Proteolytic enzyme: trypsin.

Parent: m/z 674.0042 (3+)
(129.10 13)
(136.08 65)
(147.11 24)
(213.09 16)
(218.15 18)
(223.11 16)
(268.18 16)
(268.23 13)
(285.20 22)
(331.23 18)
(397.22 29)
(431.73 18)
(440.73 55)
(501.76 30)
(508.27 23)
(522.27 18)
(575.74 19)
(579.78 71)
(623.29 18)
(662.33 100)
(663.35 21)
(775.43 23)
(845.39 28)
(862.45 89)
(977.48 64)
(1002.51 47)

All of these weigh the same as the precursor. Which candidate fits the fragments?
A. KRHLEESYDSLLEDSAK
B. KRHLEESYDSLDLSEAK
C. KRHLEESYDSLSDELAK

Answer C: KRHLEESYDSLSDELAK.

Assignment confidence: very strong, 99%
Peak labels: y1 = 147.11 | y2 = 218.15 | y3 = 331.23 | y6 = 662.33 | y7 = 775.43 | y8 = 862.45 | y8^2 = 431.73 | y9 = 977.48 | b2 = 285.20 | b4^2 = 268.18 | b6^2 = 397.22 | b7^2 = 440.73 | b8^2 = 522.27 | b9^2 = 579.78 | b10^2 = 623.29 | b14^2 = 845.39 | y1-H2O = 129.10 | Imm-Y = 136.08